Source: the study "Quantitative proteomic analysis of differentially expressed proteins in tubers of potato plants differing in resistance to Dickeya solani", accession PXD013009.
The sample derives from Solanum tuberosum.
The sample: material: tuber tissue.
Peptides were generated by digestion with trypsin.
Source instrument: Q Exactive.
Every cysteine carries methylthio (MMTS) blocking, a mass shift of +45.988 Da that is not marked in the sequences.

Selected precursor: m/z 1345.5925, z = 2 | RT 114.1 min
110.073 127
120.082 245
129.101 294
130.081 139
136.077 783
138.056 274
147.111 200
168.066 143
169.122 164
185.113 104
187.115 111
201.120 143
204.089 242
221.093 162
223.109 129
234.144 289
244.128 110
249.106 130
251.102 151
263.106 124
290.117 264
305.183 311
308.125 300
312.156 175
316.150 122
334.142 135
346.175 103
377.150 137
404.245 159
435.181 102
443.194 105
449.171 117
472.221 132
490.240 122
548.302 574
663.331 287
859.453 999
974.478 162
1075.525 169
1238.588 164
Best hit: YGSYSLDFADDFAYTDPVDGSVASK, probability 99%
Calculated monoisotopic mass: 2689.1708 Da
Share of listed intensity explained: 71%
Bonds covered: 12 of 24
Measured neutral mass: 2689.170 Da
Matched peaks:
147.111: y1 +K
234.144: y2 +S
305.183: y3 +A
404.245: y4 +V
548.302: y6 +GS
663.331: y7 +D
859.453: y9 +PV
974.478: y10 +D
1075.525: y11 +T
1238.588: y12 +Y
221.093: b2 +YG
308.125: b3 +S
129.101: y1-18
290.117: b3-18
223.109: internal SY-28
244.128: internal GSV
251.102: internal SY
312.156: internal DPV
316.150: internal SLD
334.142: internal DFA
120.082: imm. F
136.077: imm. Y